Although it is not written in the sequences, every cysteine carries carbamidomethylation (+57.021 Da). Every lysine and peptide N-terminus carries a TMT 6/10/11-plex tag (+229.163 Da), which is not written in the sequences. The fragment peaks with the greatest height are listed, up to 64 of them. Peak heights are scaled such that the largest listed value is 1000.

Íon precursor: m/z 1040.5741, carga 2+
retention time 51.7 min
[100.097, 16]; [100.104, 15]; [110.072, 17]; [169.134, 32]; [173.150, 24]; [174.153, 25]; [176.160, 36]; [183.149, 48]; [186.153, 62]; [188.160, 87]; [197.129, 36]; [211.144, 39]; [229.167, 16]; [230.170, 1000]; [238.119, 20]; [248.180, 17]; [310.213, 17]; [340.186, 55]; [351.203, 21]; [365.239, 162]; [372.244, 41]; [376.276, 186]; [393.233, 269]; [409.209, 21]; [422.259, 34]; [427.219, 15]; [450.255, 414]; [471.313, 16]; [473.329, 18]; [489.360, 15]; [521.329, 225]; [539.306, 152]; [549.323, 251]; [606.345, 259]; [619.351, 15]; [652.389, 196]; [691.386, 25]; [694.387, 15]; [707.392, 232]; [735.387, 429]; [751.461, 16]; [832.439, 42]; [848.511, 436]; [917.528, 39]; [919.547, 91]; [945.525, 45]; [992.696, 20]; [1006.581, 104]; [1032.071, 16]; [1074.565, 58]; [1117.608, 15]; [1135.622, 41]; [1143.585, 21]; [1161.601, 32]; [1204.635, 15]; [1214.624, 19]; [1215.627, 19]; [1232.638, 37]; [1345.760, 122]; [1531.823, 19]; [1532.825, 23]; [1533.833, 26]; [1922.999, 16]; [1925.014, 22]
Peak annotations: [(376.276, "y1 +K"), (539.306, "y2 +M[Dioxidation]"), (652.389, "y3 +L"), (751.461, "y4 +V"), (848.511, "y5 +P"), (919.547, "y6 +A"), (1006.581, "y7 +S"), (1135.622, "y8 +E"), (1345.760, "y10 +PL"), (1531.823, "y12 +GE"), (393.233, "b1 +Y"), (450.255, "b2 +G"), (549.323, "b3 +V"), (606.345, "b4 +G"), (735.387, "b5 +E"), (832.439, "b6 +P"), (945.525, "b7 +L"), (1074.565, "b8 +E"), (1161.601, "b9 +S"), (1232.638, "b10 +A"), (1117.608, "y8-H2O"), (1143.585, "b9-H2O"), (1214.624, "b10-H2O"), (365.239, "a1"), (422.259, "a2"), (521.329, "a3"), (707.392, "a5"), (917.528, "a7"), (1204.635, "a10"), (169.134, "int. PV-CO"), (183.149, "int. PL-CO"), (197.129, "int. PV"), (211.144, "int. PL"), (310.213, "int. PVL"), (340.186, "int. EPL"), (427.219, "int. PLES"), (230.170, "intact tag"), (1215.627, "b10-H2O M+1"), (1532.825, "y12 M+1"), (1533.833, "y12 M+2")]
Possible sequences:
#1 YGVGEPLESAPVLM[Dioxidation]K	high, 90%
Mods: dioxidation on M14 | Elemental formula: C88[13C]8H156N18[15N]2O28S | Mass error: +0.4 ppm | Backbone bonds with an ion: 14 of 14 | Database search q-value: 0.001 | Protein: Titin (Ttn, A2ASS6) | Organism: Mus musculus | Neutral mass: 2079.134 Da

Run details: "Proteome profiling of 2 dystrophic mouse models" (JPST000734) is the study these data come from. Organism: Mus musculus. Conditions of this sample: strain: C57BL/6 background; material: tibialis anterior muscle; health: mixed: healthy and Duchenne muscular dystrophy models; multiplexed genotypes: wild type, mdx, mdx52 (3 mice each); fraction: IEF fraction 53. Proteolysis was carried out with trypsin. The instrument in this experiment was Q Exactive; ions were fragmented by HCD.